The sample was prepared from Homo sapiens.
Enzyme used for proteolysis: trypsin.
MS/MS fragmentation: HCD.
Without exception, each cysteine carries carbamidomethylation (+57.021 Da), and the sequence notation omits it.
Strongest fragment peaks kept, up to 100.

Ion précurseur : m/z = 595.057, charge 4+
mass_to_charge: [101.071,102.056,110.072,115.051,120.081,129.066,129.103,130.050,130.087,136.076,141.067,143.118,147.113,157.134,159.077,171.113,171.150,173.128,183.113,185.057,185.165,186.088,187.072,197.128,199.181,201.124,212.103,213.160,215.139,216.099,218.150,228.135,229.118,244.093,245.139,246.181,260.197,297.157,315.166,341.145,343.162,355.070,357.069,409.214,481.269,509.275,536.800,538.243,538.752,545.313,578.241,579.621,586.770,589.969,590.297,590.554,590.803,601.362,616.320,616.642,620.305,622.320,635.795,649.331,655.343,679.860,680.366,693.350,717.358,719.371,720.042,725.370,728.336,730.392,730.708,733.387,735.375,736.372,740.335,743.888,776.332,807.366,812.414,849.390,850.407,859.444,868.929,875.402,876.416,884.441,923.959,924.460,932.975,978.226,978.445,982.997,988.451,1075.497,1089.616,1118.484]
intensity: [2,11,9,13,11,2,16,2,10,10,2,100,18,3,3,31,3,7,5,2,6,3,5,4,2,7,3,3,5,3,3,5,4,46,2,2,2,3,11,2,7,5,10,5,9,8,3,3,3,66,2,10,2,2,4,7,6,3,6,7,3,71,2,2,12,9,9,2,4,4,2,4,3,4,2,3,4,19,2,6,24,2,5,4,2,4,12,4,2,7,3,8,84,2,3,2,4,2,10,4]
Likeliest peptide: GLGGEVPGSHQGPDPYRQLREK 99%
Modified residues: none | Chemical formula: C102H161N33O33 | Source protein: Transmembrane protein 205 (TMEM205, Q6UW68) | Protein's organism: Homo sapiens | Precursor neutral mass: 2376.199 Da | Residues whose order the peaks leave open: G1-L2, G4-E5, G8-S9, P13-D14, P15-L19, R20-E21
Fragment ions:
mz,ion
147.113,y(1)
1089.616,y(8)
545.313,y(8)^2
679.860,y(11)^2
743.888,y(12)^2
812.414,y(13)^2
884.441,y(15)^2
589.969,y(15)^3
932.975,y(16)^2
622.320,y(16)^3
655.343,y(17)^3
717.358,y(19)^3
736.372,y(20)^3
171.113,b(2)
228.135,b(3)
538.752,b(12)^2
649.331,b(19)^3
129.103,y(1)-H2O
130.087,y(1)-NH3
536.800,y(8)-NH3^2
735.375,y(12)-NH3^2
923.959,y(16)-H2O^2
924.460,y(16)-NH3^2
635.795,b(14)-H2O^2
143.118,a(2)
590.554,precursor-H2O^4
590.803,precursor-NH3^4
115.051,int GG
159.077,int GE-CO
186.088,int QG
187.072,int GE
197.128,int VP
201.124,int EV-CO
229.118,int EV
244.093,int GGE
343.162,int GGEV
101.071,Imm-Q
102.056,Imm-E
110.072,Imm-H
136.076,Imm-Y
680.366,y(11)^2 13C